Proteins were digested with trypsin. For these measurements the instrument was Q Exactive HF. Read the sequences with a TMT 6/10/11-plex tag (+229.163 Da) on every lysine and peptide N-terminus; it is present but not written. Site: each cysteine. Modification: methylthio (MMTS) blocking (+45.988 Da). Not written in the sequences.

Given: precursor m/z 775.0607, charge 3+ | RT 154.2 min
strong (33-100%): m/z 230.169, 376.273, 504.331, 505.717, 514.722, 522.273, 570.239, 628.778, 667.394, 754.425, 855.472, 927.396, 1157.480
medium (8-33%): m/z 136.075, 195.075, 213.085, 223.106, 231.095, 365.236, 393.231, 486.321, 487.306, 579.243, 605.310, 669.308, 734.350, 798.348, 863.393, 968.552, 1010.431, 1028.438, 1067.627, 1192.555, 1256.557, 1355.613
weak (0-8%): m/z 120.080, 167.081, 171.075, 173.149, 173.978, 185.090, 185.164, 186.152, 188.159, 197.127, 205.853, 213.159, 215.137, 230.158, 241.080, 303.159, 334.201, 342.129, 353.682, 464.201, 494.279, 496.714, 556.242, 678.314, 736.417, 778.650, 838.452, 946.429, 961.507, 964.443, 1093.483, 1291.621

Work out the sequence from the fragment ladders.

The precursor ion at m/z 775.0607 carries charge 3+, so its neutral mass is 2322.160 Da.

The y-ion series, read from the C-terminus, with a start of 19.018 (water plus a proton):
y1 376.273: +357.255 = K(+229.16)
y2 504.331: +128.058 = Q
y3 667.394: +163.063 = Y
y4 754.425: +87.031 = S
y5 855.472: +101.047 = T
y6 968.552: +113.080 = L/I
y7 1067.627: +99.075 = V
End of the y ladder to MH+: 1255.54 = a gap (residues unknown)

b ladder as read from the N-terminus, with a proton (1.007) as the base:
b1 393.231: +392.224 = Y with the terminal +229.16
b2 522.273: +129.042 = E
b3 669.308: +147.035 = M(+15.99)
b4 798.348: +129.040 = E
b5 927.396: +129.048 = E
b6 1028.438: +101.042 = T
b7 1157.480: +129.042 = E
b8 1256.557: +99.077 = V
b9 1355.613: +99.056 = V

So the match is YEM(+15.99)EETEVVITSYQK, and its mass works out to 2322.171 Da. The masses do not tell L from I, so that choice is not read from the ladders.

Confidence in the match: high
Fragment ions: 376.273 = y(1) | 504.331 = y(2) | 667.394 = y(3) | 334.201 = y(3)++ | 754.425 = y(4) | 855.472 = y(5) | 968.552 = y(6) | 1067.627 = y(7) | 393.231 = b(1) | 522.273 = b(2) | 669.308 = b(3) | 798.348 = b(4) | 927.396 = b(5) | 1028.438 = b(6) | 1157.480 = b(7) | 1256.557 = b(8) | 1355.613 = b(9) | 486.321 = y(2)-H2O | 487.306 = y(2)-NH3 | 736.417 = y(4)-H2O | 838.452 = y(5)-NH3 | 605.310 = b(3)-CH4SO | 734.350 = b(4)-CH4SO | 863.393 = b(5)-CH4SO | 964.443 = b(6)-CH4SO | 1010.431 = b(6)-H2O | 1093.483 = b(7)-CH4SO | 1192.555 = b(8)-CH4SO | 1291.621 = b(9)-CH4SO | 365.236 = a(1) | 494.279 = a(2) | 185.164 = internal-VI-CO | 197.127 = internal-IT-H2O | 213.085 = internal-ET-H2O | 213.159 = internal-VI | 215.137 = internal-IT | 231.095 = internal-ET | 136.075 = imm Y | 230.169 = cleaved tag